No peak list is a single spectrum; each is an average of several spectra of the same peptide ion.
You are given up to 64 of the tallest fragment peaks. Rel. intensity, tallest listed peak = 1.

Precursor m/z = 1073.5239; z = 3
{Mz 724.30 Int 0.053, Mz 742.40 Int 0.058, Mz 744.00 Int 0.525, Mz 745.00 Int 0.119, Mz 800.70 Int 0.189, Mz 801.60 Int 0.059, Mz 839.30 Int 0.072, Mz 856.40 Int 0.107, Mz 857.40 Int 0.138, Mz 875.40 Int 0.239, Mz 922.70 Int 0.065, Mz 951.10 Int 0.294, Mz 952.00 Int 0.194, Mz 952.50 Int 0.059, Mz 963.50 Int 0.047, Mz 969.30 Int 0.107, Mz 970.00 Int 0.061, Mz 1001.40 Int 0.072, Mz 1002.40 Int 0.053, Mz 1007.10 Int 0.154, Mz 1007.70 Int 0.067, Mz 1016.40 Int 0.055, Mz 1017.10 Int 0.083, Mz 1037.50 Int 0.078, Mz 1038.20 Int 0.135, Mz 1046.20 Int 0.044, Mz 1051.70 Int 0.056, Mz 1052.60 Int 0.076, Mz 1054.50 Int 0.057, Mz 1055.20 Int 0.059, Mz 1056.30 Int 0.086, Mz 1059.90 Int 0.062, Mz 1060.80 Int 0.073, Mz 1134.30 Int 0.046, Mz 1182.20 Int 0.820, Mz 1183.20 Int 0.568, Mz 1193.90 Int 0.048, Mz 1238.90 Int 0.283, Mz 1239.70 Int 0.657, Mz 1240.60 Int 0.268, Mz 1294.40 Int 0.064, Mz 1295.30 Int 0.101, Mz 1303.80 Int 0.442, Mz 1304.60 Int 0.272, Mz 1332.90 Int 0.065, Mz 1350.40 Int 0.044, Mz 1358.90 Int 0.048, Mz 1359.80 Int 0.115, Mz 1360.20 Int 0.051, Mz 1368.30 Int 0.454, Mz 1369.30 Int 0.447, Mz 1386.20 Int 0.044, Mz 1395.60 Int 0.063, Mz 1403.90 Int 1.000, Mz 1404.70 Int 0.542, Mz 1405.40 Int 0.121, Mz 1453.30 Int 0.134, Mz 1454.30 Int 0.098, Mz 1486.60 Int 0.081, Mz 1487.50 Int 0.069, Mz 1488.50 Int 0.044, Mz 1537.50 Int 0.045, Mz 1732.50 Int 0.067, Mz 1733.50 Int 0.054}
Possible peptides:
  VTLVAEENPFSMGMLLPEEC[Carbamidomethyl]FILDHGAAK (fairly high, 90%)
Calculated mass: 3217.5498 Da | Intensity explained: 48% | Backbone bonds with an ion: 13 of 28
Interpreted peaks: 1486.60 [y13], 744.00 [y13^2], 800.70 [y14^2], 857.40 [y15^2], 922.70 [y16^2], 951.10 [y17^2], 1016.40 [y18^2], 1182.20 [y21^2], 1238.90 [y22^2], 1303.80 [y23^2], 1368.30 [y24^2], 1403.90 [y25^2], 1453.30 [y26^2], 969.30 [y26^3], 1007.10 [y27^3], 742.40 [b7], 856.40 [b8], 724.30 [b7-H2O], 1359.80 [b24-H2O^2 or y24-NH3^2], 1487.50 [y13 iso1]

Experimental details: Sample origin: Rattus norvegicus. Precursor fragmentation: CID. Expect fragment mass errors of up to 0.5 m/z.